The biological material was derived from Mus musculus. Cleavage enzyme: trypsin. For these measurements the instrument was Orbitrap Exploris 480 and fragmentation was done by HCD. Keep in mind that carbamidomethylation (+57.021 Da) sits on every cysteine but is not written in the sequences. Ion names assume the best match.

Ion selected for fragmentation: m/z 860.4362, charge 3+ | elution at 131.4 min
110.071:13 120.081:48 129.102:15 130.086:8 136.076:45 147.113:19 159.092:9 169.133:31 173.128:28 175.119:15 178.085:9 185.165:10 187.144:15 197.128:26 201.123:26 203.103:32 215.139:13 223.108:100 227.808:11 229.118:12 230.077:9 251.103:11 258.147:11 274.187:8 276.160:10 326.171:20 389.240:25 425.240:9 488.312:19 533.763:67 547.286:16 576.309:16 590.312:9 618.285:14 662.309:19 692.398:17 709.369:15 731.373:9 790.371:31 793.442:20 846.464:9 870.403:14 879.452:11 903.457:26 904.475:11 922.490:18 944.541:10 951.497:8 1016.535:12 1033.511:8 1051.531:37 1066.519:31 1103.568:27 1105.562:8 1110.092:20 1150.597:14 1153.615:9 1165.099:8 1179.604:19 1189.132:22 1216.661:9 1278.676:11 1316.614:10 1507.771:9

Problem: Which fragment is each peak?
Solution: {"y1": 147.113, "y3": 389.240, "y4": 488.312, "y6": 692.398, "y7": 793.442, "y8": 922.490, "y9": 1051.531, "y10": 1150.597, "y15^2": 879.452, "y20^2": 1165.099, "b2": 251.103, "b11": 1316.614, "y1-H2O": 129.102, "y1-NH3": 130.086, "y2-H2O": 258.147, "y8-H2O": 904.475, "y9-H2O": 1033.511, "a2": 223.108, "internal-PVE": 326.171, "internal-PVEV": 425.240, "internal-PVEVFH": 709.369, "imm H": 110.071, "imm F": 120.081, "imm Y": 136.076}

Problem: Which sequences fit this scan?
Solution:
1. SYPVEVFHLEDIVEETGFVLEK [very high]
Probably co-isolated: NDFQLIGIQDGYLSLLQDSGEVR (3+), giving y1 175.119, b2 230.077, y2 274.187, y5 547.286, b5 618.285, y6 662.309, b6 731.373, y7 790.371, y8 903.457, y9 1016.535, y10 1103.568, y11 1216.661